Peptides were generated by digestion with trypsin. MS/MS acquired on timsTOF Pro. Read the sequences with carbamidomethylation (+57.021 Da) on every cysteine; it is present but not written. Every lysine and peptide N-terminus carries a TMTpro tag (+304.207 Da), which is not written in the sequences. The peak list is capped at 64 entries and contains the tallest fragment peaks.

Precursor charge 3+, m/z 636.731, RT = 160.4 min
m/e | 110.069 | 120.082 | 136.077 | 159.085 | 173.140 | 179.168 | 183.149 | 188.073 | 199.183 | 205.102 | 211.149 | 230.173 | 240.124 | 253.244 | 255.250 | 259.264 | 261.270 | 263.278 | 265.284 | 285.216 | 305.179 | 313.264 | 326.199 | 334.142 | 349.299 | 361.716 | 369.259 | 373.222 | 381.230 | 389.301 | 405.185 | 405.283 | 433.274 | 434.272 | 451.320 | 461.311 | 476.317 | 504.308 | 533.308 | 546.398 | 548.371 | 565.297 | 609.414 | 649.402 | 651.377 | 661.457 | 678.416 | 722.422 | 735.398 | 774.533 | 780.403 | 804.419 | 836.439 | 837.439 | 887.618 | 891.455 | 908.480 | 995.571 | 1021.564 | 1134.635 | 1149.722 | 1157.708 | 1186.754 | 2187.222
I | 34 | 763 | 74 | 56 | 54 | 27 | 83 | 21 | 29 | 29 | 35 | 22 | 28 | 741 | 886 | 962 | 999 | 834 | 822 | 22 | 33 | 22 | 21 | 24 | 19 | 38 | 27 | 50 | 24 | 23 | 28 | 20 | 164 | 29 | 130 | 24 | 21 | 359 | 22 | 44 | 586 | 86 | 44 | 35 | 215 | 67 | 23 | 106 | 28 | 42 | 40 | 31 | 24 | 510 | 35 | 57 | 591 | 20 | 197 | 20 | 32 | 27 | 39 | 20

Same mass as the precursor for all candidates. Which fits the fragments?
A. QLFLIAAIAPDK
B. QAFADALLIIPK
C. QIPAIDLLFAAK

B, peptide QAFADALLIIPK. Matched b and y ions: 2 for A, 14 for B and 2 for C.

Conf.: confident, 99%
Annotated peaks:
| m/z | ion |
|---|---|
| 451.32 | y1 |
| 548.37 | y2 |
| 661.46 | y3 |
| 774.53 | y4 |
| 887.62 | y5 |
| 1186.75 | y8 |
| 433.27 | b1 |
| 504.31 | b2 |
| 651.38 | b3 |
| 722.42 | b4 |
| 837.44 | b5 |
| 908.48 | b6 |
| 1021.56 | b7 |
| 1134.64 | b8 |
| 891.46 | b6-NH3 |
| 405.28 | a1 |
| 476.32 | a2 |
| 120.08 | imm. F |